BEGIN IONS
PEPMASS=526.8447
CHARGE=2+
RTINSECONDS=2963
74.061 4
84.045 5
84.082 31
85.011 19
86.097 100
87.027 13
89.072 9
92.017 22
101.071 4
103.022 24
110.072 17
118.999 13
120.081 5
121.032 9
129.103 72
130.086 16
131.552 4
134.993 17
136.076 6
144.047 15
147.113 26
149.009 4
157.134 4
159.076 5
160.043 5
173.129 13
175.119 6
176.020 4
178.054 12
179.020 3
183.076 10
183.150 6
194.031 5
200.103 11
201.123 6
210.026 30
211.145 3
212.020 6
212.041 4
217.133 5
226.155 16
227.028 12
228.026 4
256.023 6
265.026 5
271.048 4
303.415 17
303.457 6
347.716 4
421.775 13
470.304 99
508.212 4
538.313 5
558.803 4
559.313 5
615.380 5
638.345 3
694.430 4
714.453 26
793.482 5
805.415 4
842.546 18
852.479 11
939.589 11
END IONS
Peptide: IPKVQQLVK
Est. probability: 99%
Chemical formula: C49H89N13O12; Monoisotopic mass: 1051.6754 Da; Share of listed intensity explained: 51%; Bonds covered: 6 of 8; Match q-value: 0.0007; Protein match: Endoplasmic reticulum chaperone BIP (Dvir\GJ16781, B4M8B4); Organism: Drosophila virilis; Residues the ladder does not order: L7-V8
Fragment matches:
84.045  immonium Q-NH3
84.082  immonium K-NH3
86.097  immonium L/I
101.071  immonium Q
129.103  y1-H2O
130.086  y1-NH3
147.113  y1
183.150  a2
211.145  b2
347.716  b6++
421.775  y7++
470.304  y8++
615.380  y5
694.430  b6
714.453  y6
842.546  y7
939.589  y8

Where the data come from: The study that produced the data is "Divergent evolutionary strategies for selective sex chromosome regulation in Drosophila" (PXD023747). Taxonomy: Drosophila virilis. Conditions of this sample: treatment: FLAG pull-down of MSL2vir-FLAG; extract: anti-FLAG affinity purification, on-bead tryptic digest. Protein digestion was performed with trypsin. Spectra from Q Exactive HF, fragmentation method HCD.